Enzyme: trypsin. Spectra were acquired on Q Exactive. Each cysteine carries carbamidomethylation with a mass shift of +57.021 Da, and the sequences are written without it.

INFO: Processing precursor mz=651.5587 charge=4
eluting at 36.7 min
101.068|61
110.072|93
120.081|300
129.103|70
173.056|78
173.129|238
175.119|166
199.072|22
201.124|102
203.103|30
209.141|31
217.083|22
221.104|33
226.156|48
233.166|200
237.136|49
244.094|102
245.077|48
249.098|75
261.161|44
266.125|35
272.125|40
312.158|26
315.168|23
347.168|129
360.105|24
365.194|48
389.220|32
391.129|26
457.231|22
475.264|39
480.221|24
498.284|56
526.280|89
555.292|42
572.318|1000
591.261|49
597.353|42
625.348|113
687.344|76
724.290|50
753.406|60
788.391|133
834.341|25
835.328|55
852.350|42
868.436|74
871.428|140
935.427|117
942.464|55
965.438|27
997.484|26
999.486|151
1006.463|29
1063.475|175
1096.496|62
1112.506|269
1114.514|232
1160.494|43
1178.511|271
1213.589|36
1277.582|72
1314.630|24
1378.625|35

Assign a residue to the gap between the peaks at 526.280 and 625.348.
The residue mass of valine (V) is 99.068, which matches the gap of 99.068.

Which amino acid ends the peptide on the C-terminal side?
That is arginine (R).

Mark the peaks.
Imm-H at 110.072; Imm-F at 120.081; int(DG) at 173.056; int(TV-CO) at 173.129; y1 at 175.119; int(TD-H2O) at 199.072; int(TV) at 201.124; int(HV-CO) at 209.141; int(TD) at 217.083; int(PK) at 226.156; a2 at 233.166; int(HV) at 237.136; int(QD) at 244.094; int(DE) at 245.077; b2 at 261.161; int(QH) at 266.125; int(VDG) at 272.125; y3 at 347.168; int(DED) at 360.105; int(QHV) at 365.194; b3 at 389.220; int(DGAM(+15.99)) at 391.129; y4 at 475.264; int(HVQD) at 480.221; a4 at 498.284; b4 at 526.280; y5-NH3 at 555.292; y5 at 572.318; a5 at 597.353; b5 at 625.348; y6 at 687.344; b6 at 753.406; y7 at 788.391; b7 at 868.436; y8-CH4SO at 871.428; y8 at 935.427; y9-CH4SO at 942.464; b8 at 997.484; y10-CH4SO at 999.486; y9 at 1006.463; b9 at 1112.506; y11-CH4SO at 1114.514; y11-H2O at 1160.494; y11 at 1178.511; y12-CH4SO at 1213.589; y12 at 1277.582; y13-CH4SO at 1314.630; y13 at 1378.625

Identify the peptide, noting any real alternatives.
FIQHVQDEDLTVDGAM(+15.99)TDPKGDR
Reliability: 0.99

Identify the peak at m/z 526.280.
m/z 526.280 is due to b4, that is, the first 4 residues (FIQH), charge 1+.

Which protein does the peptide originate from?
4-hydroxybutyryl-CoA dehydratase/vinylacetyl-CoA-Delta-isomerase (HMPREF9195_01869, A0AA87NQI7, Treponema medium), residues 135 to 157.

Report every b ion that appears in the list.
b2, b3, b4, b5, b6, b7, b8 and b9.

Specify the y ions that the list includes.
y1, y3, y4, y5, y6, y7, y8, y9, y11, y12 and y13.